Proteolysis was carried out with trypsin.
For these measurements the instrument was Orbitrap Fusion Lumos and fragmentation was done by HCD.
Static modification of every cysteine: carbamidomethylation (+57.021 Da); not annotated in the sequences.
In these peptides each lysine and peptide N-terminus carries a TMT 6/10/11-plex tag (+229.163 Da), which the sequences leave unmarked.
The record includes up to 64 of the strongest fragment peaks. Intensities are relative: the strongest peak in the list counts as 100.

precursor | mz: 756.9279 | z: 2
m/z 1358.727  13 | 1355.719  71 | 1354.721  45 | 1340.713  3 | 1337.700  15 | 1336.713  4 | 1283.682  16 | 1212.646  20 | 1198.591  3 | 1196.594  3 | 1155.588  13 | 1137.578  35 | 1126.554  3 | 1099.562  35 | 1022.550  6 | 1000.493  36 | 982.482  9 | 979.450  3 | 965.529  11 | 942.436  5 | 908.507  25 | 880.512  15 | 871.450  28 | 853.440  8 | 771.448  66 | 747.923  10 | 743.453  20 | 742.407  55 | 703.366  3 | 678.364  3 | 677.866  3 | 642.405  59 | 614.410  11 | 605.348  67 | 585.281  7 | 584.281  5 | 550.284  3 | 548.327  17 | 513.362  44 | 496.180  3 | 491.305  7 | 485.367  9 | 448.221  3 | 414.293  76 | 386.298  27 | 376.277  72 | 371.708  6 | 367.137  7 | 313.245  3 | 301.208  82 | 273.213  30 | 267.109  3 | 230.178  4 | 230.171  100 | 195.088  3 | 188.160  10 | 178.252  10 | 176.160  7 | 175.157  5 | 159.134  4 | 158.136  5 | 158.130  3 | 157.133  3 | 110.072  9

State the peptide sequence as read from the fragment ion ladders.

The precursor ion (m/z 756.9279, charge 2+) has a neutral mass of 1511.841 Da.

y ladder (C-terminus first), start = water + proton (19.018):
y1 376.277: +357.259 = K(+229.16)
y2 491.305: +115.028 = D
y3 548.327: +57.022 = G
y4 605.348: +57.021 = G
y5 742.407: +137.059 = H
y6 871.450: +129.043 = E
y7 1000.493: +129.043 = E
y8 1099.562: +99.069 = V
y9 1212.646: +113.084 = L/I
Interval from the last y ion to the full peptide (MH+): 300.20 = A with the terminal +229.16

b ions, from the N-terminus, starting at a proton (1.007):
b1 301.208: +300.201 = A with the terminal +229.16
b2 414.293: +113.085 = L/I
b3 513.362: +99.069 = V
b4 642.405: +129.043 = E
b5 771.448: +129.043 = E
b6 908.507: +137.059 = H
b7 965.529: +57.022 = G
b8 1022.550: +57.021 = G
b9 1137.578: +115.028 = D
From the last b ion to the whole peptide (MH+ - H2O): 357.26 = K(+229.16)

With a calculated mass of 1511.835 Da, AIVEEHGGDK is the matched peptide. Caveat: nothing in these steps tells L from I.

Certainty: 99%
Labelled peaks:
m/z 376.277: y1
m/z 491.305: y2
m/z 548.327: y3
m/z 605.348: y4
m/z 742.407: y5
m/z 371.708: y5(2+)
m/z 871.450: y6
m/z 1000.493: y7
m/z 1099.562: y8
m/z 550.284: y8(2+)
m/z 1212.646: y9
m/z 301.208: b1
m/z 414.293: b2
m/z 513.362: b3
m/z 642.405: b4
m/z 771.448: b5
m/z 908.507: b6
m/z 965.529: b7
m/z 1022.550: b8
m/z 1137.578: b9
m/z 853.440: y6-H2O
m/z 982.482: y7-H2O
m/z 273.213: a1
m/z 386.298: a2
m/z 485.367: a3
m/z 614.410: a4
m/z 743.453: a5
m/z 880.512: a6
m/z 747.923: parent-H2O(2+)
m/z 195.088: internal HG
m/z 267.109: internal EH
m/z 367.137: internal HGGD
m/z 110.072: imm H
m/z 230.171: intact tag